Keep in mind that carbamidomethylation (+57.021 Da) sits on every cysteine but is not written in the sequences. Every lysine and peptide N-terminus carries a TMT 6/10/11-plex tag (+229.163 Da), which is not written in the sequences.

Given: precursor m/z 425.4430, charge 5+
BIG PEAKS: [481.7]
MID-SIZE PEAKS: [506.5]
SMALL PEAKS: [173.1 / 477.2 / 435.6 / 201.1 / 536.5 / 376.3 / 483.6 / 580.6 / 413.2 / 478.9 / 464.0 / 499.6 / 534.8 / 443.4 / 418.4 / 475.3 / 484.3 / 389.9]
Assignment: TVAIHSDVDASSVHVK
Conf.: very likely, 90%
Modifications: only the fixed ones; Monoisotopic mass: 2122.1788 Da; Precursor mass error: -0.1 ppm; Explained intensity: 6%; Bond coverage: 3 of 15; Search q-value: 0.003; Observed mass: 2122.179 Da; Order not fixed by the main ion series: T1-D7, D9-V15
Fragment matches: y1 = 376.3; b7(2+) = 477.2; y8(2+) = 536.5

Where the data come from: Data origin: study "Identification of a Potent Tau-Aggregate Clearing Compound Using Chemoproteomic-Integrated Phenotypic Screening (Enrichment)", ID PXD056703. Species of origin: Homo sapiens. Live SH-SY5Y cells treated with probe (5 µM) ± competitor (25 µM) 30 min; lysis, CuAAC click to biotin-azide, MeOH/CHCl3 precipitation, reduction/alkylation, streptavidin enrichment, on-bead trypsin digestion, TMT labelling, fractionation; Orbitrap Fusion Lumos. The sample: strain: SH-SY5Y; material: cell lysate; extract: streptavidin enrichment of probe-labelled proteins. Cleavage enzyme: trypsin. MS2 spectra: CID, acquired on Orbitrap Fusion Lumos. Fragments were measured at unit resolution, so match them within 0.5 m/z.